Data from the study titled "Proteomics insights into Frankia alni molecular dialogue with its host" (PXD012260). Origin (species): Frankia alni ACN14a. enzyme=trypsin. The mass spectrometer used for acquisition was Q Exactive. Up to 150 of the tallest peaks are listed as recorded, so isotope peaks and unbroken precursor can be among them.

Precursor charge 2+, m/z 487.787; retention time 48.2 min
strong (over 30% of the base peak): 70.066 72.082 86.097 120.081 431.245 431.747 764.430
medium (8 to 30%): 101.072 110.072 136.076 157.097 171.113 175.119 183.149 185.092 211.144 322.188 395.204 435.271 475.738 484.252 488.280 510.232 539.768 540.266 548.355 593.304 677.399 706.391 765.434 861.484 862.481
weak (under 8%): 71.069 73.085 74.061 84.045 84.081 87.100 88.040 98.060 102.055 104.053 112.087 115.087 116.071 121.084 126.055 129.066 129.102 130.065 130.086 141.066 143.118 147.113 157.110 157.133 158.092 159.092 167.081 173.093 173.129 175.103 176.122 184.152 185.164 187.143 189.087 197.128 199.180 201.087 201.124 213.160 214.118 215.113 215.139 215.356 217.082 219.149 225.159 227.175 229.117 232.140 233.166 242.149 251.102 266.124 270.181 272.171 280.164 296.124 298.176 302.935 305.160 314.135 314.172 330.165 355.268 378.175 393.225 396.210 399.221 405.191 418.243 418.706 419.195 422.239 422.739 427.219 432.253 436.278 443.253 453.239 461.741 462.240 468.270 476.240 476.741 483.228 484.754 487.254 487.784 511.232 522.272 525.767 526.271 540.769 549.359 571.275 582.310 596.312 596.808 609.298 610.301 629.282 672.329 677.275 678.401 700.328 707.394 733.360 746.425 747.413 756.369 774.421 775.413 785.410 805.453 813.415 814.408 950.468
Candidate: LPSEIIFR, confident
Mods: none
Chemical formula: C46H75N11O12
Monoisotopic mass: 973.5597 Da
Bond coverage: 7 of 7
Protein match: Amidohydrolase-related domain-containing protein (FRAAL2634, Q0RMH1)
Location: 273-280
Organism: Frankia alni
Measured neutral mass: 973.559 Da
Ion assignments: 70.07 Imm-P | 71.07 Imm-P M+1 | 84.05 Imm-E-H2O | 86.10 Imm-L/I | 87.10 Imm-L/I M+1 | 102.06 Imm-E | 112.09 Imm-R-NH3 | 120.08 Imm-F | 121.08 Imm-F M+1 | 157.10 int. PS-CO | 157.11 y1-H2O | 158.09 y1-NH3 | 167.08 int. PS-H2O | 175.12 y1 | 176.12 y1 M+1 | 183.15 a2 | 184.15 a2 M+1 | 185.09 int. PS | 189.09 int. SE-CO | 199.18 int. II-CO | 211.14 b2 | 217.08 int. SE | 227.18 int. II | 270.18 a3 | 280.16 b3-H2O | 296.12 int. PSE-H2O | 298.18 b3 | 305.16 y2-NH3 | 314.14 int. PSE | 322.19 y2 | 330.17 int. SEI | 399.22 a4 | 418.24 y3-NH3 | 422.24 y7-H2O++ | 422.74 y7-H2O++ M+1 | 427.22 b4 | 431.25 y7++ | 431.75 y7++ M+1 | 435.27 y3 | 436.28 y3 M+1 | 443.25 int. SEII | 487.78 p++ | 548.36 y4 | 549.36 y4 M+1 | 677.40 y5 | 678.40 y5 M+1 | 746.43 y6-H2O | 764.43 y6 | 765.43 y6 M+1 | 861.48 y7 | 862.48 y7 M+1